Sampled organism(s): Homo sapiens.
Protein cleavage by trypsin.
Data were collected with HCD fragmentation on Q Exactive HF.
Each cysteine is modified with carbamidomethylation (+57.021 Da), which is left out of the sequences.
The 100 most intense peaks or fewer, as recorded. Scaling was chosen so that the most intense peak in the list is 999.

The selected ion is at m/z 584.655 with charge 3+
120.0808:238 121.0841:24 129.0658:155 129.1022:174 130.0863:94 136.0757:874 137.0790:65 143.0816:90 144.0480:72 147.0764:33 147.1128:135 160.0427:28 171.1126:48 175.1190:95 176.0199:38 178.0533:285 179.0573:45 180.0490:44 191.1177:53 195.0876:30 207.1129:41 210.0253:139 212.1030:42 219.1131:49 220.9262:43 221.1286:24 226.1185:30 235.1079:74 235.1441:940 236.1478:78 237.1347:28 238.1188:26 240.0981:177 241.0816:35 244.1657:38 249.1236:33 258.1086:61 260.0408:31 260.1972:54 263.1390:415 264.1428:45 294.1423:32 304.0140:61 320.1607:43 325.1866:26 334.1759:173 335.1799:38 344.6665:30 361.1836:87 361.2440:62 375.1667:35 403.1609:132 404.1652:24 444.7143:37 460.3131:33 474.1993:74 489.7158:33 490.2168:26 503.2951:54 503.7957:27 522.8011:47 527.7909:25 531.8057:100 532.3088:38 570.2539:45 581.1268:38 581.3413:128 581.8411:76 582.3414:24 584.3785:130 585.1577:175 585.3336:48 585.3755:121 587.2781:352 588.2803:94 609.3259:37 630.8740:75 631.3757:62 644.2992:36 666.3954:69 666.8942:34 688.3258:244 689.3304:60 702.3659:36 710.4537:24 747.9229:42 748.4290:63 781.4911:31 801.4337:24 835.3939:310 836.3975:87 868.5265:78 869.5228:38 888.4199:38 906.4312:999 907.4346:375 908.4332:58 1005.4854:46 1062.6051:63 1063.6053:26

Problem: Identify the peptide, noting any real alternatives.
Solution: EQYAVVGHSAHIVTLK
P(correct): 0.99

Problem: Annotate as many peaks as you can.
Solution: 147.1128: y1; 260.1972: y2; 361.2440: y3; 460.3131: y4; 710.4537: y6; 781.4911: y7; 868.5265: y8; 503.2951: y9^2+; 1062.6051: y10; 531.8057: y10^2+; 581.3413: y11^2+; 630.8740: y12^2+; 666.3954: y13^2+; 747.9229: y14^2+; 258.1086: b2; 129.1022: y1-H2O; 130.0863: y1-NH3; 522.8011: y10-H2O^2+; 240.0981: b2-H2O; 241.0816: b2-NH3; 403.1609: b3-H2O; 474.1993: b4-H2O; 334.1759: int. YAV; 136.0757: immonium Y; 137.0790: immonium Y isotope; 335.1799: int. YAV isotope; 404.1652: b3-H2O isotope; 503.7957: y9^2+ isotope; 532.3088: y10^2+ isotope; 581.8411: y11^2+ isotope; 582.3414: y11^2+ 2nd isotope; 631.3757: y12^2+ isotope; 666.8942: y13^2+ isotope; 748.4290: y14^2+ isotope; 869.5228: y8 isotope; 1063.6053: y10 isotope

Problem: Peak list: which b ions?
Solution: b2.